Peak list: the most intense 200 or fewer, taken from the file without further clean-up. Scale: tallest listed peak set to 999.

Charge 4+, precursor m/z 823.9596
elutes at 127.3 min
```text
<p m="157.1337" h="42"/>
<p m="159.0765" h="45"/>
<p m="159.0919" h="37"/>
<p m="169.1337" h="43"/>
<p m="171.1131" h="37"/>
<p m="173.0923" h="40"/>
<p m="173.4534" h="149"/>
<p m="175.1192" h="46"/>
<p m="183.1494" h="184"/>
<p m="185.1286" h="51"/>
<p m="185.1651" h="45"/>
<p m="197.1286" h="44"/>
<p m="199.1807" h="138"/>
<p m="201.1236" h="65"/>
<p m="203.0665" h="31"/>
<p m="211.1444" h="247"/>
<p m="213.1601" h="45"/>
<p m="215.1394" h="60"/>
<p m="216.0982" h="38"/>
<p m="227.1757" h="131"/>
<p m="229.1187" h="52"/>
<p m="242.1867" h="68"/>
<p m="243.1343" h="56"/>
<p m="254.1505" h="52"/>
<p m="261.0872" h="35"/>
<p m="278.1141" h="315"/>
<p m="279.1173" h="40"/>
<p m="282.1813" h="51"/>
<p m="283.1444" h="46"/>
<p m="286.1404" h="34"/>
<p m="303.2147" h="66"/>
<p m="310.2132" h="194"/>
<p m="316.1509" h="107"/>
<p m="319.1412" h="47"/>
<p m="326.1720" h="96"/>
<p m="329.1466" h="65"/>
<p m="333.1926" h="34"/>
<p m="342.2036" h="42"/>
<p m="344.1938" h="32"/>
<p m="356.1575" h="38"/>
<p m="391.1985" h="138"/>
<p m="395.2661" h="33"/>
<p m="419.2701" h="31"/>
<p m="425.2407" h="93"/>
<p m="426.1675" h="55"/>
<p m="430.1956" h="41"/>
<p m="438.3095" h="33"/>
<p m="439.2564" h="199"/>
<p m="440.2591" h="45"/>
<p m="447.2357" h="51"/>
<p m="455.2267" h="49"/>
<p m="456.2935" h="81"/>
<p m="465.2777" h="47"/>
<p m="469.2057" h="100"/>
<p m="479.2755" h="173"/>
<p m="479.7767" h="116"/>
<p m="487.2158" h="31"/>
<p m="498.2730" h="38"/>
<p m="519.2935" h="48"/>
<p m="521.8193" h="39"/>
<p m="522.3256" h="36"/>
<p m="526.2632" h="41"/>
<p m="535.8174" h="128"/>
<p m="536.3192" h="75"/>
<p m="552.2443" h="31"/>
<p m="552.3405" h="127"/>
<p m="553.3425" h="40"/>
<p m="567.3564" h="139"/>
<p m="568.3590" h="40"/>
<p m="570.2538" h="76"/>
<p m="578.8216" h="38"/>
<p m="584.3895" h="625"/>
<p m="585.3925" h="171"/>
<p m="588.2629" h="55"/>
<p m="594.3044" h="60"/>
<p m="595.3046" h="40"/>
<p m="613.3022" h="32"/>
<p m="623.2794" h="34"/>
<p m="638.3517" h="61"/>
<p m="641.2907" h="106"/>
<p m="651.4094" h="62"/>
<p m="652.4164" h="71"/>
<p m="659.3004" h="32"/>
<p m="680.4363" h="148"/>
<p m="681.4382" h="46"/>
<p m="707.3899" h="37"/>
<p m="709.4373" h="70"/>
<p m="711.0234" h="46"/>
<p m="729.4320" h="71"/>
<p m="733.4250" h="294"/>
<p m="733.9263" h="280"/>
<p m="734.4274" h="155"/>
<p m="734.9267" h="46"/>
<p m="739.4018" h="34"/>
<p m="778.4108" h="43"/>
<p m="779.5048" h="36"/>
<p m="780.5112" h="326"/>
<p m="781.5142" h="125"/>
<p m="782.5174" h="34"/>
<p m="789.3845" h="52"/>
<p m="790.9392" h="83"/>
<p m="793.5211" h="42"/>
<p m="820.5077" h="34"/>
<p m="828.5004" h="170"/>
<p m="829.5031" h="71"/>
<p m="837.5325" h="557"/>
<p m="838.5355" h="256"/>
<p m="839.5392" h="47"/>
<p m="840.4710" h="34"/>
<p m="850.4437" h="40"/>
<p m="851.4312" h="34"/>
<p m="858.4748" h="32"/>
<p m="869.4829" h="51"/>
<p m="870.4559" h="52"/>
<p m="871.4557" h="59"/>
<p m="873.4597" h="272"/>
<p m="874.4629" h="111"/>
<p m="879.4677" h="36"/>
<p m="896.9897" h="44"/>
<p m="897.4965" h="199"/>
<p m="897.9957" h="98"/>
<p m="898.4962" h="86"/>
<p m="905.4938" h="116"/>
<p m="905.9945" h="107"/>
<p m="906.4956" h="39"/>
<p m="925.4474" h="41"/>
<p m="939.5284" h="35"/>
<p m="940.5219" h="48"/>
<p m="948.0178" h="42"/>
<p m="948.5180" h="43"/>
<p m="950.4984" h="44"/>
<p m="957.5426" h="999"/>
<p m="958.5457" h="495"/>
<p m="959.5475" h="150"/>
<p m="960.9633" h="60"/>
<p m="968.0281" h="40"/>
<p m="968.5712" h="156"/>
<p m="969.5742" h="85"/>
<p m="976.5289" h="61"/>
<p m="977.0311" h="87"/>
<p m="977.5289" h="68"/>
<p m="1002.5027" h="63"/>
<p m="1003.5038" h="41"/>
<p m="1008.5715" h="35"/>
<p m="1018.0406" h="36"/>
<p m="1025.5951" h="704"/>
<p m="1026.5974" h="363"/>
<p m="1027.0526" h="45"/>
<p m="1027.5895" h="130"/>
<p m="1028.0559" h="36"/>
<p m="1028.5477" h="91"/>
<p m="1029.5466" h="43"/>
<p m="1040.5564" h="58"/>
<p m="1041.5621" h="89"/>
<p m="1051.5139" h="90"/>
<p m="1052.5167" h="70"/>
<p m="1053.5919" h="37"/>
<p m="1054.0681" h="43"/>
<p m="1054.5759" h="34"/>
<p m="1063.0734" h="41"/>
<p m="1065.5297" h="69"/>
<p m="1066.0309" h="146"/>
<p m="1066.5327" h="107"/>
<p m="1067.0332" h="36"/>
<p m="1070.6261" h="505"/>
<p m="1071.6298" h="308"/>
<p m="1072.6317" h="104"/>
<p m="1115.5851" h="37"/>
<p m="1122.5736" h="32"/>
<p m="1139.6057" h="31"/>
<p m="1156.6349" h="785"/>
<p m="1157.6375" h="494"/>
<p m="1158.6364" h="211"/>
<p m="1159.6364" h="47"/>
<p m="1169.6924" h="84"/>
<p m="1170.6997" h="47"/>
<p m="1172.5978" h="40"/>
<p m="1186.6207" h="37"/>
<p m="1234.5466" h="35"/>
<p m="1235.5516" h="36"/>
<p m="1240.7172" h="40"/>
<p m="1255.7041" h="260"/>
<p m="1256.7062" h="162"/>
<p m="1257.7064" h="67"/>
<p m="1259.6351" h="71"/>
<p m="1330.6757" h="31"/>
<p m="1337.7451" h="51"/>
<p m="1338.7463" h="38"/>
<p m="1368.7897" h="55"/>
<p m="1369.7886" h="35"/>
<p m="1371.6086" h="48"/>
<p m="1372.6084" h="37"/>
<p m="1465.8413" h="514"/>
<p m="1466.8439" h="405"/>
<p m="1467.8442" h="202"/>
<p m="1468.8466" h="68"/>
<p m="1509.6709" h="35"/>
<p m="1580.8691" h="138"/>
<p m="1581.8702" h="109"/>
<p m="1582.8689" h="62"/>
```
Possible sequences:
1. YNLKPLVEIVATGTGGVDPLVMGMGPVPAIRK [99%]
PTMs: none
Calculated monoisotopic mass: 3291.8087 Da
Bond coverage: 24 of 31
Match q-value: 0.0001
Organism: Fusobacterium nucleatum
Precursor neutral mass: 3291.809 Da
Residues whose order the peaks leave open: Y1-N2, P5-L6, P26-V27, P28-I30, R31-K32
Annotated peaks: 157.1337 (AI-CO internal); 159.0765 (TG internal); 169.1337 (PV-CO internal); 171.1131 (VA internal); 173.0923 (AT internal); 183.1494 (PL-CO internal); 185.1286 (AI internal); 185.1651 (LV-CO internal); 197.1286 (PV internal); 201.1236 (VE-CO internal); 211.1444 (PL internal); 213.1601 (LV internal); 215.1394 (EI-CO internal); 216.0982 (GTG internal); 229.1187 (VE internal); 242.1867 (LK internal); 243.1343 (EI internal); 254.1505 (GPV internal); 261.0872 (b2-NH3+); 278.1141 (b2+); 279.1173 (b2+ isotope); 282.1813 (PAI internal); 303.2147 (y2+); 310.2132 (PLV internal); 326.1720 (DPL internal); 329.1466 (GGVD internal); 342.2036 (LVE internal); 391.1985 (b3+); 419.2701 (y8++); 425.2407 (VDPL internal); 438.3095 (KPLV internal); 439.2564 (PLVE internal); 440.2591 (PLVE internal isotope); 479.2755 (b8++); 479.7767 (b8++ isotope); 498.2730 (PLVMG internal); 519.2935 (b4+); 535.8174 (b9++); 536.3192 (b9++ isotope); 552.3405 (PLVEI internal); 553.3425 (PLVEI internal isotope); 578.8216 (y11++); 584.3895 (y5+); 585.3925 (y5+ isotope); 651.4094 (PLVEIV internal); 729.4320 (b6+); 733.4250 (y14++); 733.9263 (y14++ isotope); 734.4274 (y14++ 2nd isotope); 734.9267 (y14++ 3rd isotope); 780.5112 (y7+); 781.5142 (y7+ isotope); 782.5174 (y7+ 2nd isotope); 790.9392 (y15++); 820.5077 (y8-NH3+); 828.5004 (b7+); 829.5031 (b7+ isotope); 837.5325 (y8+); 838.5355 (y8+ isotope); 839.5392 (y8+ 2nd isotope); 840.4710 (y16++); 897.4965 (y18++); 897.9957 (y18++ isotope); 898.4962 (y18++ 2nd isotope); 905.4938 (b18-H2O++); 905.9945 (b18-H2O++ isotope); 906.4956 (b18-H2O++ 2nd isotope); 939.5284 (b8-H2O+); 940.5219 (b8-NH3+); 948.0178 (y19++); 948.5180 (y19++ isotope); 957.5426 (b8+); 958.5457 (b8+ isotope); 959.5475 (b8+ 2nd isotope); 968.5712 (y9+); 969.5742 (y9+ isotope); 976.5289 (y20++); 977.0311 (y20++ isotope); 977.5289 (y20++ 2nd isotope); 1008.5715 (y10-NH3+); 1018.0406 (y21-H2O++); 1025.5951 (y10+); 1026.5974 (y10+ isotope); 1027.0526 (y21++); 1053.5919 (b9-NH3+); 1054.0681 (y22-NH3++); 1054.5759 (y22-NH3++ isotope); 1070.6261 (b9+); 1071.6298 (b9+ isotope); 1072.6317 (b9+ 2nd isotope); 1139.6057 (y11-NH3+); 1156.6349 (y11+); 1157.6375 (y11+ isotope); 1158.6364 (y11+ 2nd isotope); 1159.6364 (y11+ 3rd isotope); 1169.6924 (b10+); 1170.6997 (b10+ isotope); 1255.7041 (y12+); 1256.7062 (y12+ isotope); 1257.7064 (y12+ 2nd isotope); 1368.7897 (y13+); 1369.7886 (y13+ isotope); 1465.8413 (y14+); 1466.8439 (y14+ isotope); 1467.8442 (y14+ 2nd isotope); 1468.8466 (y14+ 3rd isotope); 1580.8691 (y15+); 1581.8702 (y15+ isotope); 1582.8689 (y15+ 2nd isotope)
Looks chimeric with: SDLASMGIYIFNWK [z=2] - 203.0665 (b2+); 316.1509 (b3+); 333.1926 (y2+); 447.2357 (y3+); 594.3044 (y4+); 707.3899 (y5+); 870.4559 (y6+); 1040.5564 (y8+); 1051.5139 (b10+)

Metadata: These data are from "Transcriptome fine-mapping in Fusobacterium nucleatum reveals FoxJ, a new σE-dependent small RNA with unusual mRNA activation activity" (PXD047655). Species of origin: Fusobacterium nucleatum subsp. nucleatum ATCC 23726. The protein sample was treated with trypsin for digestion. Spectra were recorded on Orbitrap Fusion using HCD fragmentation.